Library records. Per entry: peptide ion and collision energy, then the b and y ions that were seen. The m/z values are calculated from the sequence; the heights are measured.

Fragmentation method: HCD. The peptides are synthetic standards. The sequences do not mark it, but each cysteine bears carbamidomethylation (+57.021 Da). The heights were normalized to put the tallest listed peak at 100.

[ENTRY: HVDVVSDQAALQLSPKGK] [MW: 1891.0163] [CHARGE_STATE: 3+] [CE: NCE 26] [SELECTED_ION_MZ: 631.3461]
    (147.113 5) (y(1))
    (204.134 12) (y(2))
    (226.119 4) (b(4)^2)
    (237.135 35) (b(2))
    (275.653 7) (b(5)^2)
    (319.169 2) (b(6)^2)
    (332.229 5) (y(3))
    (352.162 5) (b(3))
    (376.682 6) (b(7)^2)
    (379.232 7) (y(7)^2)
    (429.282 38) (y(4))
    (435.774 18) (y(8)^2)
    (440.712 38) (b(8)^2)
    (451.230 14) (b(4))
    (471.293 15) (y(9)^2)
    (476.230 100) (b(9)^2)
    (506.811 9) (y(10)^2)
    (511.749 64) (b(10)^2)
    (516.314 58) (y(5))
    (550.298 44) (b(5))
    (568.291 23) (b(11)^2)
    (570.840 9) (y(11)^2)
    (629.398 59) (y(6))
    (632.320 10) (b(12)^2)
    (637.330 14) (b(6))
    (671.870 5) (y(13)^2)
    (688.862 12) (b(13)^2)
    (721.404 7) (y(14)^2)
    (732.378 5) (b(14)^2)
    (752.357 17) (b(7))
    (757.457 63) (y(7))
    (770.938 4) (y(15)^2)
    (828.452 62) (y(16)^2)
    (870.541 49) (y(8))
    (873.463 2) (b(17)^2)
    (877.986 22) (y(17)^2)
    (880.416 27) (b(8))
    (941.578 33) (y(9))
    (951.453 25) (b(9))
    (1012.615 15) (y(10))
    (1022.490 58) (b(10))
    (1135.574 13) (b(11))
    (1263.633 6) (b(12))
    (1463.749 1) (b(14))

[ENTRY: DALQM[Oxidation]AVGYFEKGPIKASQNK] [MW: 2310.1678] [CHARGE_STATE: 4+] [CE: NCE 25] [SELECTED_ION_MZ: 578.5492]
    (147.113 3) (y(1))
    (187.071 32) (b(2))
    (300.155 23) (b(3))
    (428.214 6) (b(4))
    (449.586 4) (y(12)^3)
    (471.772 3) (y(9)^2)
    (476.246 2) (y(4))
    (503.940 5) (y(13)^3)
    (522.947 16) (y(14)^3)
    (535.819 4) (y(10)^2)
    (547.283 4) (y(5))
    (555.970 10) (y(15)^3)
    (575.249 4) (b(5))
    (579.649 28) (y(16)^3)
    (600.341 3) (y(11)^2)
    (628.661 59) (y(17)^3)
    (646.286 7) (b(6))
    (671.347 100) (y(18)^3)
    (673.875 11) (y(12)^2)
    (709.042 83) (y(19)^3)
    (745.355 3) (b(7))
    (755.407 4) (y(13)^2)
    (783.917 22) (y(14)^2)
    (833.452 4) (y(15)^2)
    (868.970 3) (y(16)^2)
    (942.488 2) (y(17)^2)

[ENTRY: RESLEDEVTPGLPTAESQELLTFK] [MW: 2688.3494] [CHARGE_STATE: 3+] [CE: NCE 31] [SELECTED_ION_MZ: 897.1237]
    (147.113 18) (y(1))
    (294.181 14) (y(2))
    (311.202 3) (y(5)^2)
    (365.672 3) (b(6)^2)
    (395.229 27) (y(3))
    (430.193 5) (b(7)^2)
    (479.727 6) (b(8)^2)
    (508.313 16) (y(4))
    (530.251 37) (b(9)^2)
    (578.778 3) (b(10)^2)
    (607.288 3) (b(11)^2)
    (615.310 16) (b(5))
    (621.397 9) (y(5))
    (682.359 87) (y(12)^2)
    (712.357 3) (b(13)^2)
    (730.337 33) (b(6))
    (738.901 3) (y(13)^2)
    (750.440 9) (y(6))
    (815.938 32) (y(15)^2)
    (859.379 52) (b(7))
    (866.462 6) (y(16)^2)
    (878.498 9) (y(7))
    (958.448 54) (b(8))
    (965.530 27) (y(8))
    (970.466 4) (b(18)^2)
    (1059.495 99) (b(9))
    (1094.573 23) (y(9))
    (1165.610 24) (y(10))
    (1213.570 51) (b(11))
    (1266.658 19) (y(11))
    (1326.654 61) (b(12))
    (1363.710 100) (y(12))
    (1630.869 13) (y(15))

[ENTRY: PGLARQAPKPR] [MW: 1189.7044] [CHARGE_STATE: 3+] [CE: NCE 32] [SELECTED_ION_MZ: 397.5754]
    (155.081 8) (b(2))
    (175.119 27) (y(1))
    (272.172 9) (y(2))
    (462.280 6) (y(8)^2)
    (497.319 8) (y(4))
    (518.822 14) (y(9)^2)
    (547.333 100) (y(10)^2)
    (694.399 5) (b(7))

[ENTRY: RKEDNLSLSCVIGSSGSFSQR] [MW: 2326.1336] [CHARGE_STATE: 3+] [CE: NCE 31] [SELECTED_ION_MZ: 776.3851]
    (175.119 14) (y(1))
    (390.210 6) (y(3))
    (478.762 6) (b(8)^2)
    (522.278 5) (b(9)^2)
    (529.273 5) (b(4))
    (537.278 4) (y(4))
    (602.293 17) (b(10)^2)
    (624.310 5) (y(5))
    (643.316 8) (b(5))
    (651.827 11) (b(11)^2)
    (681.331 16) (y(6))
    (708.369 9) (b(12)^2)
    (756.400 7) (b(6))
    (768.363 21) (y(7))
    (843.432 9) (b(7))
    (855.396 22) (y(8))
    (912.417 100) (y(9))
    (956.516 4) (b(8))
    (1025.501 59) (y(10))
    (1043.548 8) (b(9))
    (1124.569 10) (y(11))
    (1203.579 4) (b(10))
    (1302.647 8) (b(11))
    (1371.632 4) (y(13))

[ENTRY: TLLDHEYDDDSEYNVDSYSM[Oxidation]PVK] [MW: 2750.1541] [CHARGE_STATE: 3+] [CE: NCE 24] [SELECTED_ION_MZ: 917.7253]
    (147.113 11) (y(1))
    (215.139 7) (b(2))
    (246.181 1) (y(2))
    (343.234 28) (y(3))
    (443.250 1) (b(4))
    (490.269 6) (y(4))
    (494.225 1) (b(8)^2)
    (521.250 2) (y(9)^2)
    (551.738 1) (b(9)^2)
    (577.301 19) (y(5))
    (580.309 2) (b(5))
    (609.251 6) (b(10)^2)
    (652.768 9) (b(11)^2)
    (659.803 7) (y(11)^2)
    (709.352 4) (b(6))
    (717.289 21) (b(12)^2)
    (740.365 13) (y(6))
    (798.820 13) (b(13)^2)
    (827.397 25) (y(7))
    (855.842 17) (b(14)^2)
    (872.415 7) (b(7))
    (882.867 3) (y(15)^2)
    (905.376 34) (b(15)^2)
    (940.381 1) (y(16)^2)
    (942.424 100) (y(8))
    (962.890 2) (b(16)^2)
    (987.442 7) (b(8))
    (1006.406 1) (b(17)^2)
    (1041.492 28) (y(9))
    (1102.469 7) (b(9))
    (1131.453 2) (b(19)^2)
    (1155.535 24) (y(10))
    (1204.971 1) (b(20)^2)
    (1217.496 14) (b(10))
    (1269.018 2) (y(21)^2)
    (1304.528 9) (b(11))
    (1318.598 7) (y(11))
    (1433.570 38) (b(12))
    (1596.634 11) (b(13))
    (1710.677 4) (b(14))
    (1809.745 2) (b(15))

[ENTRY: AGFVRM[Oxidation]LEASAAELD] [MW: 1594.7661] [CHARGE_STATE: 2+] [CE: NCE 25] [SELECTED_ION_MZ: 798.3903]
    (134.045 9) (y(1))
    (247.129 40) (y(2))
    (276.134 2) (b(3))
    (375.203 1) (b(4))
    (376.171 10) (y(3))
    (447.209 7) (y(4))
    (460.737 4) (b(8)^2)
    (496.255 12) (b(9)^2)
    (518.246 4) (y(5))
    (539.771 23) (b(10)^2)
    (575.290 44) (b(11)^2)
    (605.278 5) (y(6))
    (610.808 84) (b(12)^2)
    (675.330 100) (b(13)^2)
    (676.315 3) (y(7))
    (678.339 1) (b(6))
    (731.872 15) (b(14)^2)
    (791.423 10) (b(7))
    (805.357 2) (y(8))
    (920.466 21) (b(8))
    (991.503 27) (b(9))
    (1078.535 21) (b(10))
    (1149.572 29) (b(11))
    (1220.609 27) (b(12))
    (1221.578 11) (y(11))
    (1349.652 36) (b(13))

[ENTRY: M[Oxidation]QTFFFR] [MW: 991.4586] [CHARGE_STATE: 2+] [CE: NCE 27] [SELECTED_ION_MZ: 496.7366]
    (175.119 14) (y(1))
    (276.101 38) (b(2))
    (308.666 2) (y(4)^2)
    (322.187 30) (y(2))
    (359.190 1) (y(5)^2)
    (377.149 11) (b(3))
    (423.219 1) (y(6)^2)
    (469.256 38) (y(3))
    (524.217 1) (b(4))
    (616.324 51) (y(4))
    (671.286 1) (b(5))
    (717.372 100) (y(5))
    (845.430 16) (y(6))

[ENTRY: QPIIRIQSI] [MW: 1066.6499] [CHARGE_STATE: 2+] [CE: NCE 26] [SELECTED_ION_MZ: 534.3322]
    (132.102 42) (y(1))
    (219.134 100) (y(2))
    (347.193 11) (y(3))
    (361.240 5) (b(6)^2)
    (421.777 6) (y(7)^2)
    (460.277 28) (y(4))
    (468.785 24) (b(8)^2)
    (470.303 7) (y(8)^2)
    (616.378 85) (y(5))
    (721.472 4) (b(6))
    (729.462 49) (y(6))
    (842.546 60) (y(7))
    (939.599 3) (y(8))

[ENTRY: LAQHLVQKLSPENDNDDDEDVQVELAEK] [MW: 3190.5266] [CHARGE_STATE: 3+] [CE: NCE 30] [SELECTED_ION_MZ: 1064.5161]
    (147.113 87) (y(1))
    (185.128 41) (b(2))
    (276.155 53) (y(2))
    (313.187 29) (b(3))
    (347.193 87) (y(3))
    (450.246 47) (b(4))
    (460.277 83) (y(4))
    (563.330 81) (b(5))
    (589.319 84) (y(5))
    (662.398 92) (b(6))
    (790.457 40) (b(7))
    (816.446 56) (y(7))
    (1031.636 31) (b(9))
    (1037.440 100) (y(18)^2)
    (1118.668 47) (b(10))
    (1139.017 85) (b(20)^2)
    (1188.551 32) (b(21)^2)
    (1252.580 55) (b(22)^2)
    (1274.611 36) (y(11))
    (1315.109 41) (y(23)^2)
    (1389.638 60) (y(12))
    (1504.665 42) (y(13))
    (1618.708 31) (y(14))

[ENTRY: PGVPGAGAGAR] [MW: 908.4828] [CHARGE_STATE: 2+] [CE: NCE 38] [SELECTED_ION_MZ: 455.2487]
    (155.081 100) (b(2))
    (175.119 15) (y(1))
    (254.150 14) (b(3))
    (303.178 2) (y(3))
    (328.677 17) (y(8)^2)
    (374.215 2) (y(4))
    (431.236 8) (y(5))
    (502.273 8) (y(6))
    (559.295 26) (y(7))
    (656.347 94) (y(8))
    (755.416 2) (y(9))
    (812.437 8) (y(10))

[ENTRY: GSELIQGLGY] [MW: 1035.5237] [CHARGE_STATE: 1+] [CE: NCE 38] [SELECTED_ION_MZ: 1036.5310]
    (145.061 23) (b(2))
    (182.081 12) (y(1))
    (239.103 28) (y(2))
    (274.103 100) (b(3))
    (352.187 4) (y(3))
    (387.187 57) (b(4))
    (500.271 5) (b(5))
    (628.330 1) (b(6))
    (685.352 3) (b(7))